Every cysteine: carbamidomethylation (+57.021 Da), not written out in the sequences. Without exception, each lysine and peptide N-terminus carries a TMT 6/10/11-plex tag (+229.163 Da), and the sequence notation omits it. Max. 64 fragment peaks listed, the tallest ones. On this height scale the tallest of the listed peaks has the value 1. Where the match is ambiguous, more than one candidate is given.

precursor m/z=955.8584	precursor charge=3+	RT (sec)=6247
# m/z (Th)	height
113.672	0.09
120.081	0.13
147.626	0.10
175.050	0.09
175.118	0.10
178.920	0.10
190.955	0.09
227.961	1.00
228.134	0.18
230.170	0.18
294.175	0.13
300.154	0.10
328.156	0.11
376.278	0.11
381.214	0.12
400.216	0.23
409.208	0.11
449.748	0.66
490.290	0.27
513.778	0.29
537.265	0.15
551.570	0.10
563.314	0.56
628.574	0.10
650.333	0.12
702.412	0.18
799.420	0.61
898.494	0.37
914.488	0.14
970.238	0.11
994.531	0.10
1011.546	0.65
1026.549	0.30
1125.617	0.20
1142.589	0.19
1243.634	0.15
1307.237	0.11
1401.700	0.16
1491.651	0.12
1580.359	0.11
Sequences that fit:
1) M[+15.9949]LPPDVQVILLSATMPPDVLEVSR, 99%
Elemental formula: C125[13C]4H218N29[15N]O38S2 | Matched intensity: 49% | Bonds covered: 12 of 23 | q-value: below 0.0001
Marked peaks: 175.118 y1, 228.134 internal VQ, 230.170 cleaved tag, 400.216 y7-H2O^2, 409.208 internal PPDV, 490.290 b2, 537.265 internal PPDVQ, 702.412 y6, 799.420 b5, 898.494 b6, 914.488 y8, 994.531 y9-NH3, 1011.546 y9, 1026.549 b7, 1125.617 b8, 1142.589 y10, 1243.634 y11, 1401.700 y13

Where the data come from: Sample organism: Drosophila melanogaster. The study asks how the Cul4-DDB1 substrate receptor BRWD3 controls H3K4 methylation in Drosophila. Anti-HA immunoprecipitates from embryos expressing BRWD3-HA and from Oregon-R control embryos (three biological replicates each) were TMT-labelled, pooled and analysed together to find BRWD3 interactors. Sample details: material: embryos; time: 18-24 h after egg laying; extract: anti-HA immunoprecipitation; mixed conditions: BRWD3-HA IP and Oregon-R control IP, 3 replicates each. The sample was digested using trypsin. Mass spectrometer Orbitrap Fusion, fragmentation HCD.